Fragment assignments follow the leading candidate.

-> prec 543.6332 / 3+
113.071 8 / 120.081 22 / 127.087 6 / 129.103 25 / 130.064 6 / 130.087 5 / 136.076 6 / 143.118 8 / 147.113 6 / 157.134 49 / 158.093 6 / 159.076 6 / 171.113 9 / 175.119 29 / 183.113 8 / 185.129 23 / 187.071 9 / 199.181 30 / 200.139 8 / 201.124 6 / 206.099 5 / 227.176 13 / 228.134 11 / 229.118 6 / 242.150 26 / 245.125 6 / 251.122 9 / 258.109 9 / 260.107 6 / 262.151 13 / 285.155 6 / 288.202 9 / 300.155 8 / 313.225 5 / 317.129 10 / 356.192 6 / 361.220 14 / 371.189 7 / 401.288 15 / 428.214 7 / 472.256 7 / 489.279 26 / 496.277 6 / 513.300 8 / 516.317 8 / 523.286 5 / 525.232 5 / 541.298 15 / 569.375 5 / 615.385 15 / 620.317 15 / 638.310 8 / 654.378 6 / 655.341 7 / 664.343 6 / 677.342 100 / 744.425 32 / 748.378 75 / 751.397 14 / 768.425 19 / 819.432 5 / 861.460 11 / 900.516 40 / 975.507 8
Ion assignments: 175.119 y1 +R; 262.151 y2 +S; 361.220 y3 +V; 489.279 y4 +Q; 620.317 y5 +M; 677.342 y6 +G; 748.378 y7 +A; 861.460 y8 +I; 975.507 y9 +N; 227.176 b2 +IL; 541.298 b6; 654.378 b7 +L; 768.425 b8 +N; 158.093 y1-NH3; 245.125 y2-NH3; 472.256 y4-NH3; 664.343 y13-H2O^2+; 523.286 b6-H2O; 751.397 b8-NH3; 199.181 a2; 513.300 a6; 143.118 int LG-CO; 159.076 int GE-CO; 171.113 int LG; 187.071 int GE; 200.139 int LN-CO; 228.134 int LN; 258.109 int GEA; 260.107 int MQ; 285.155 int GLN; 300.155 int LGE; 317.129 int GMQ; 356.192 int AGLN
Likeliest peptide: ILGEAGLNIAGMQVSR
Confidence: almost certain
Lower-ranked matches: nothing close
Mods: none | Monoisotopic mass: 1627.8716 Da | Mass error: +3.8 ppm | Bond coverage: 11 of 15 | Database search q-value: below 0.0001 | Species: Streptomyces peucetius | Residues the ladder does not order: G3-G6
Likely also present: ALGVEVDLLR (2+, m/z 542.82): 185.129 b2; 242.150 b3; 288.202 y2; 401.288 y3; 516.317 y4; 615.385 y5; 744.425 y6; 900.516 y8

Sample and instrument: organism=Streptomyces peucetius subsp. caesius. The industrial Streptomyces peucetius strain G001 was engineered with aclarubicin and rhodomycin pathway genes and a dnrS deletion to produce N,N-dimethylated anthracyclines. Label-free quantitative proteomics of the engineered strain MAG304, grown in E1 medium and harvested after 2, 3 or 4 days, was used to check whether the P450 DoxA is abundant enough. enzyme=trypsin. Peptides were fragmented with HCD and the spectra were recorded on Q Exactive HF.